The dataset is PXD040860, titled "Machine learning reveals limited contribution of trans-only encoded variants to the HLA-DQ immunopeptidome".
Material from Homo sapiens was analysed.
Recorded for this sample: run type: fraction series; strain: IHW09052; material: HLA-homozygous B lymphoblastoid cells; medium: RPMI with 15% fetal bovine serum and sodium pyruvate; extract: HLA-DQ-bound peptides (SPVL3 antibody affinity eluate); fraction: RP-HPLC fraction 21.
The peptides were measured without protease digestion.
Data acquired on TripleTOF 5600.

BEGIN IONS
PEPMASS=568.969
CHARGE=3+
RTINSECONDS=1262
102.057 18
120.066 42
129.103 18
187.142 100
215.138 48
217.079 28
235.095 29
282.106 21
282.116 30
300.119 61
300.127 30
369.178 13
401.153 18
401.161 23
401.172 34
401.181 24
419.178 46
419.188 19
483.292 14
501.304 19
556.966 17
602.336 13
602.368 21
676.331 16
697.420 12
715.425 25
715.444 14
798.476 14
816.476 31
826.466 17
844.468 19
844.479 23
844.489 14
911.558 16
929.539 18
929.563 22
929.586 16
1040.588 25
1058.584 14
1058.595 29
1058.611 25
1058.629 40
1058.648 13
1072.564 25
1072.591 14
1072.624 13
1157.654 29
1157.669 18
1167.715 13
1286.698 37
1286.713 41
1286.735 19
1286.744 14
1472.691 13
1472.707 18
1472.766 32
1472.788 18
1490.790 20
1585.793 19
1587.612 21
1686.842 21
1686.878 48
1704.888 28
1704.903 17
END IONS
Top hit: TLTGKTITLEVEPSDT
Reliability: 0.99
Calculated monoisotopic mass: 1703.8829 Da
Explained intensity: 45%
Cleavages seen: 10 of 15
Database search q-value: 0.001
Residues the ladder does not order: T1-L2, T3-K5, T6-I7, P13-S14
Labelled peaks: y1 = 120.066 | y2 = 235.095 | y4 = 419.178 | b2 = 215.138 | b5 = 501.304 | b7 = 715.444 | b8 = 816.476 | b9 = 929.563 | b10 = 1058.611 | b11 = 1157.669 | b12 = 1286.713 | y2-H2O = 217.079 | y4-H2O = 401.172 | y14-H2O = 1472.766 | b5-H2O = 483.292 | b7-H2O = 697.420 | b8-H2O = 798.476 | b9-H2O = 911.558 | b10-H2O = 1040.588 | a2 = 187.142 | precursor = 1704.888 | PSD internal = 300.119